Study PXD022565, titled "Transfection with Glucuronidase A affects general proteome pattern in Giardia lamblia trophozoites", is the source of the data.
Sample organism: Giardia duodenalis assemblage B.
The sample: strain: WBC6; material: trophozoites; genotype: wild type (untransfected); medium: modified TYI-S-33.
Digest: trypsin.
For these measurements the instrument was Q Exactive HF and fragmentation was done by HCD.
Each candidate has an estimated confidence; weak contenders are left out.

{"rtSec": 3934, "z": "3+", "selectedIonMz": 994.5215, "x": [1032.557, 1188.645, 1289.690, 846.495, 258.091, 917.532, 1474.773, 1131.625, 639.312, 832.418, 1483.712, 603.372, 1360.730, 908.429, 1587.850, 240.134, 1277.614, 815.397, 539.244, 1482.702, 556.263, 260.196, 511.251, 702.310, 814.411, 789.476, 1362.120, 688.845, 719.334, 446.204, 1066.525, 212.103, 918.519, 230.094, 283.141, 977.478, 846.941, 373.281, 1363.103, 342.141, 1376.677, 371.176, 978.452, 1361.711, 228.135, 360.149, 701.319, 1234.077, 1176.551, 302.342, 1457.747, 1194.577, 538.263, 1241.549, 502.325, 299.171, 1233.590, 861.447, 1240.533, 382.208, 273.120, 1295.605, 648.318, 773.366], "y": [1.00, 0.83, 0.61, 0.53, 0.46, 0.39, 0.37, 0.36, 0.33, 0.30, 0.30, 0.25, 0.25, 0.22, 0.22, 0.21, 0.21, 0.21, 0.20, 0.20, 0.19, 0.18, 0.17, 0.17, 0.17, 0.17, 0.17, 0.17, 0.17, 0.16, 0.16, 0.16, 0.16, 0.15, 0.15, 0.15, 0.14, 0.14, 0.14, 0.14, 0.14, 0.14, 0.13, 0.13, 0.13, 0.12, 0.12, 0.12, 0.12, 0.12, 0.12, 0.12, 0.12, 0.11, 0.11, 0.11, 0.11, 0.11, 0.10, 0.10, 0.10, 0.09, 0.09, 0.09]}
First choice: QGSSPVYLYAQTVINATGVDAGSVTELLK (0.99)
Modified residues: none | Calculated mass: 2980.5393 Da | Error: +1.1 ppm | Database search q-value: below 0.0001 | Order not shown by the fragments: Q1-S3, P5-V6, Y9-A10, S23-V24, L28-K29
Assigned peaks: {"260.196": "y2+", "373.281": "y3+", "502.325": "y4+", "603.372": "y5+", "789.476": "y7+", "846.495": "y8+", "917.532": "y9+", "1032.557": "y10+", "1131.625": "y11+", "1188.645": "y12+", "1289.690": "y13+", "1360.730": "y14+", "1474.773": "y15+", "1587.850": "y16+", "273.120": "b3+", "360.149": "b4+", "556.263": "b6+", "719.334": "b7+", "832.418": "b8+", "1066.525": "b10+", "1194.577": "b11+", "1295.605": "b12+", "1457.747": "y15-NH3+", "342.141": "b4-H2O+", "538.263": "b6-H2O+", "539.244": "b6-NH3+", "701.319": "b7-H2O+", "702.310": "b7-NH3+", "814.411": "b8-H2O+", "815.397": "b8-NH3+", "977.478": "b9-H2O+", "978.452": "b9-NH3+", "1176.551": "b11-H2O+", "1277.614": "b12-H2O+", "1376.677": "b13-H2O+", "228.135": "int. IN", "299.171": "int. INA", "511.251": "int. YLYA"}